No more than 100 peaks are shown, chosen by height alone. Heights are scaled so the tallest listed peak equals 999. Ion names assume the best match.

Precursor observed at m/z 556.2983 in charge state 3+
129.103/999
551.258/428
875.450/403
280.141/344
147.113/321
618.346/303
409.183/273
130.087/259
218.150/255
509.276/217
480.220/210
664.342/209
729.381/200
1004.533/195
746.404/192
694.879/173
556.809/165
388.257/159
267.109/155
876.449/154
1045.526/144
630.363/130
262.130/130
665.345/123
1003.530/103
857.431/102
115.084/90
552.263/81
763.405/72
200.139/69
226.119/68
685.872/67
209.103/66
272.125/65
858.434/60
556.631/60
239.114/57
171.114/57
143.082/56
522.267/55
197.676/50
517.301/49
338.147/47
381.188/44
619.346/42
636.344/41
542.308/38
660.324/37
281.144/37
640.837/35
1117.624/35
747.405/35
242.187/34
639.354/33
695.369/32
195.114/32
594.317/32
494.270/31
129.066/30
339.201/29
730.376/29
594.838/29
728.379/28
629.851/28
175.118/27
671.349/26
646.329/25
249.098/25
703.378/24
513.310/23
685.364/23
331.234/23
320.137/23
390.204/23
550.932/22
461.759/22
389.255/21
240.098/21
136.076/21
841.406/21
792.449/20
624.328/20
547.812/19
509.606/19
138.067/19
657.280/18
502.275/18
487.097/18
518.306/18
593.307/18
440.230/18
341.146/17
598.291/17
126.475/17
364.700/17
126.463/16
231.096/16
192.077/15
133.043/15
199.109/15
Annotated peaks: 147.11 y1 +K; 218.15 y2 +A; 331.23 y3 +L; 388.26 y4 +G; 517.30 y5 +E; 618.35 y6 +T; 746.40 y7 +Q; 875.45 y8 +E; 502.28 y9²⁺ +K; 629.85 y12²⁺ +AAL; 143.08 b2 +AA; 280.14 b3 +H; 409.18 b4 +E; 480.22 b5 +A; 551.26 b6 +A; 664.34 b7 +L; 129.10 y1-H2O; 130.09 y1-NH3; 200.14 y2-H2O; 729.38 y7-NH3; 364.70 y7-H2O²⁺; 857.43 y8-H2O; 685.36 y13-H2O²⁺; 262.13 b3-H2O; 646.33 b7-H2O; 381.19 a4; 636.34 a7; 171.11 int(GL); 209.10 int(AH); 231.10 int(TE); 239.11 int(HE-CO); 242.19 int(LK); 249.10 int(HE-H2O); 267.11 int(HE); 272.13 int(EAA); 320.14 int(AHE-H2O); 338.15 int(AHE); 281.14 b3 M+1; 518.31 y5 M+1; 552.26 b6 M+1; 619.35 y6 M+1; 665.35 b7 M+1; 747.41 y7 M+1; 858.43 y8-H2O M+1; 876.45 y8 M+1
Proposed sequence: AAHEAALKEQTEGLAK [very strong, 99%]
Mods: none
Explained intensity: 71%
Cleavages seen: 14 of 15
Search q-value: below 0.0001
Protein: Uncharacterized protein (SMACR_03465, A0A8S8ZXP4)
Taxon: Sordaria macrospora
Observed mass: 1665.873 Da

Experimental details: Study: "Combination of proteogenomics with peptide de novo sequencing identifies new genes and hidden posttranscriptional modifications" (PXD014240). Sample: Sordaria macrospora. Sample conditions: strain: R19027 (wild type); genotype: wild type; genome: PRJNA391581; material: mycelium; time: 7 days; medium: BMM liquid medium; method: trypsin digestion, pH 8. Peptides were generated by digestion with trypsin.